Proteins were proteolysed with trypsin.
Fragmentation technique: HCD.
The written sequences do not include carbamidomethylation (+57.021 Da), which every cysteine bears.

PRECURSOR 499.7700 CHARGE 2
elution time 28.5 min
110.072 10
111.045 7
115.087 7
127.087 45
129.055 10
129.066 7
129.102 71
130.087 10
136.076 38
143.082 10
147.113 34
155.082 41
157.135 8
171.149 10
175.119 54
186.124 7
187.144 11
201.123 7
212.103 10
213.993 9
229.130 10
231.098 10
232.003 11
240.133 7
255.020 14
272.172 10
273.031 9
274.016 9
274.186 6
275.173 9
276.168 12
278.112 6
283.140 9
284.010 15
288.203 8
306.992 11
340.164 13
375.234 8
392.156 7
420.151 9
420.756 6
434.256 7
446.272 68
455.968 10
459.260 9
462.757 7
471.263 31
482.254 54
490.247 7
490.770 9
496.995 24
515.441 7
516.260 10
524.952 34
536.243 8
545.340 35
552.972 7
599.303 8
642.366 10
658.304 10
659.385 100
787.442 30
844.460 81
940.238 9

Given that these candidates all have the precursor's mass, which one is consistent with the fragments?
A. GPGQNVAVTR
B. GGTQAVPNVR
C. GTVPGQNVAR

A = GPGQNVAVTR. Per candidate, the matched b and y ions number 12 for A, 3 for B and 3 for C.

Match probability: 90%
Peak labels:
175.119 → y1
276.168 → y2
375.234 → y3
446.272 → y4
545.340 → y5
659.385 → y6
787.442 → y7
844.460 → y8
471.263 → y9^2
155.082 → b2
212.103 → b3
340.164 → b4
536.243 → b6-NH3
127.087 → a2
490.770 → prec-H2O^2
201.123 → internal-VT
283.140 → internal-PGQ